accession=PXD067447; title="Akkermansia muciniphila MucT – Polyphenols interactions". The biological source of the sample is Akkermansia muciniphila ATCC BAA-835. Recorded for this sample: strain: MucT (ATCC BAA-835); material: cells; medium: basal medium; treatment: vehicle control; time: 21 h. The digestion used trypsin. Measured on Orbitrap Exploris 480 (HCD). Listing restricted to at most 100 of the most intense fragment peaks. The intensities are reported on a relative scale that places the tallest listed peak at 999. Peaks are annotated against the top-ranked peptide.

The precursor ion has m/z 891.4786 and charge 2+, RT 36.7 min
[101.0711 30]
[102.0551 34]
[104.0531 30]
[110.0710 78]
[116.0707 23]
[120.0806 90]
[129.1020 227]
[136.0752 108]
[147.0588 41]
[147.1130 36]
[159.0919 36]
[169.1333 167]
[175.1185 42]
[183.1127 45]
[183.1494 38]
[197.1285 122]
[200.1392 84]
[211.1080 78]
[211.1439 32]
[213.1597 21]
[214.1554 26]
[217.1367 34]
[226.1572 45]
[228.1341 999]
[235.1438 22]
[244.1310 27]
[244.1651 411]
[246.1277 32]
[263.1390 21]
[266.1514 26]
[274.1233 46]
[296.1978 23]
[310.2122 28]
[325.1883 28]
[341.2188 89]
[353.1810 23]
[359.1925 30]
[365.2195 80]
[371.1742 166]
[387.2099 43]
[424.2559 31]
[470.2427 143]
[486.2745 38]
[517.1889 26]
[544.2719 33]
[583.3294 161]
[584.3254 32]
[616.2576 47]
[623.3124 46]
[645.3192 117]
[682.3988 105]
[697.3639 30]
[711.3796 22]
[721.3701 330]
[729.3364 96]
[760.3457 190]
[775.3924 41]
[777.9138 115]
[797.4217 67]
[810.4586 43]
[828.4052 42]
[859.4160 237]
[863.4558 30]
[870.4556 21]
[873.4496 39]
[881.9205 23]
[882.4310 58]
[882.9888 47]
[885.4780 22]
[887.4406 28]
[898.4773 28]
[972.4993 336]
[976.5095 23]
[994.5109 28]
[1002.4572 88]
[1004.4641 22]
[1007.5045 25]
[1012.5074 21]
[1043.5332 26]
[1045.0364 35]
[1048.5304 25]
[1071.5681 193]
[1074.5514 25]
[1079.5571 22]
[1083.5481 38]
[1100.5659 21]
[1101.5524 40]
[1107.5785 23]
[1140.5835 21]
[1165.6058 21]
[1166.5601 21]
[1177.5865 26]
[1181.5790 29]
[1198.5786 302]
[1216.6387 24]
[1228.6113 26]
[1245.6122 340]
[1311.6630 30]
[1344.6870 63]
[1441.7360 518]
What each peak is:
129.1020: y1-H2O+
147.1130: y1+
169.1333: int(PV-CO)
183.1494: int(IP-CO)
197.1285: int(PV)
200.1392: a2+
211.1080: b2-NH3+
211.1439: int(IP)
213.1597: int(VL)
226.1572: y2-H2O+
228.1341: b2+
244.1651: y2+
246.1277: int(VC[+71.0371]-CO)
274.1233: int(VC[+71.0371])
310.2122: int(IPV)
325.1883: int(NIP)
341.2188: b3+
359.1925: y3+
371.1742: int(PVC[+71.0371])
424.2559: int(NIPV)
470.2427: int(PVC[+71.0371]V)
486.2745: int(VC[+71.0371]VL)
544.2719: y5+
583.3294: int(PVC[+71.0371]VL)
623.3124: y11++
645.3192: y6+
682.3988: int(PVC[+71.0371]VLV)
711.3796: b6+
721.3701: y13++
760.3457: y7+
777.9138: y14++
810.4586: b7+
859.4160: y8+
972.4993: y9+
1071.5681: y10+
1245.6122: y11+
1344.6870: y12+
1441.7360: y13+
Leading candidate: LNIPVC[+71.0371]VLVDTNADPK - 90%
PTMs: propionamide on C6 | Calculated monoisotopic mass: 1780.9393 Da | Intensity explained: 70% | Bond coverage: 13 of 15 | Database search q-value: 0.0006 | Protein's organism: Akkermansia muciniphila